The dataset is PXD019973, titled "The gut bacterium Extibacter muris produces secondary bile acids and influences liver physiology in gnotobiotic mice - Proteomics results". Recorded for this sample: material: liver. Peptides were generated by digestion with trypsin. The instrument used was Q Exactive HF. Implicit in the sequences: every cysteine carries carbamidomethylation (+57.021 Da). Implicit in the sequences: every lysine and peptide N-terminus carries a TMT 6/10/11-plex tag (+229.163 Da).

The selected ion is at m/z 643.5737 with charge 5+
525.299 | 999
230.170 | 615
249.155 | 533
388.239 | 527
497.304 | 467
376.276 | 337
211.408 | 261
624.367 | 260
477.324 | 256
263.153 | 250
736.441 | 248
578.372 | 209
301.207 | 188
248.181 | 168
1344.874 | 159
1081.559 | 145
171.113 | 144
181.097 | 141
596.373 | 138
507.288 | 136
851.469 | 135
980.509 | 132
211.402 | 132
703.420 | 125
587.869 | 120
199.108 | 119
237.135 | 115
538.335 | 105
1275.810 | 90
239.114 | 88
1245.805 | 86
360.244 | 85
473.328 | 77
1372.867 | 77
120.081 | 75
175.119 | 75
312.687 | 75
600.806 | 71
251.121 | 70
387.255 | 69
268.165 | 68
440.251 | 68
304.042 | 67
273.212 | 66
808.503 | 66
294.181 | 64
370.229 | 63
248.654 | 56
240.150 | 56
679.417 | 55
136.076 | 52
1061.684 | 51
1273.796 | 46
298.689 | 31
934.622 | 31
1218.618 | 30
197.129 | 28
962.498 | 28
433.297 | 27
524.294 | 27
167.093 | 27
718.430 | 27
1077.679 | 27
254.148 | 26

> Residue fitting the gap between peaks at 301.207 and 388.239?
Here the gap is 87.032, a match for serine (S) with its residue mass of 87.032.

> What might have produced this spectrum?
ASHVPTLQVLRPGLVVVHTEDGTTTK (firm, 99%)

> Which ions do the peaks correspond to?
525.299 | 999 [b3]
230.170 | 615 [whole tag]
249.155 | 533 [none]
388.239 | 527 [b2]
497.304 | 467 [a3]
376.276 | 337 [y1]
211.408 | 261 [none]
624.367 | 260 [b4]
477.324 | 256 [y2]
263.153 | 250 [b3^2]
736.441 | 248 [y5]
578.372 | 209 [y3]
301.207 | 188 [b1]
248.181 | 168 [none]
1344.874 | 159 [none]
1081.559 | 145 [y8]
171.113 | 144 [internal-GL]
181.097 | 141 [internal-PT-H2O]
596.373 | 138 [a4]
507.288 | 136 [b3-H2O]
851.469 | 135 [y6]
980.509 | 132 [y7]
211.402 | 132 [none]
703.420 | 125 [none]
587.869 | 120 [none]
199.108 | 119 [internal-PT]
237.135 | 115 [internal-HV]
538.335 | 105 [none]
1275.810 | 90 [none]
239.114 | 88 [internal-HT]
1245.805 | 86 [none]
360.244 | 85 [a2]
473.328 | 77 [none]
1372.867 | 77 [none]
120.081 | 75 [none]
175.119 | 75 [none]
312.687 | 75 [b4^2]
600.806 | 71 [y9-H2O^2]
251.121 | 70 [none]
387.255 | 69 [none]
268.165 | 68 [internal-PGL]
440.251 | 68 [internal-PTLQ]
304.042 | 67 [none]
273.212 | 66 [a1]
808.503 | 66 [none]
294.181 | 64 [none]
370.229 | 63 [b2-H2O]
248.654 | 56 [none]
240.150 | 56 [none]
679.417 | 55 [y4]
136.076 | 52 [none]
1061.684 | 51 [none]
1273.796 | 46 [none]
298.689 | 31 [none]
934.622 | 31 [none]
1218.618 | 30 [y9]
197.129 | 28 [internal-VP]
962.498 | 28 [y7-H2O]
433.297 | 27 [none]
524.294 | 27 [none]
167.093 | 27 [none]
718.430 | 27 [y5-H2O]
1077.679 | 27 [none]
254.148 | 26 [b3-H2O^2]

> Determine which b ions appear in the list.
b1, b2, b3 and b4.

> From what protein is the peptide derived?
ATP synthase F(1) complex subunit delta, mitochondrial (Atp5f1d, Q9D3D9), residues 71 to 96.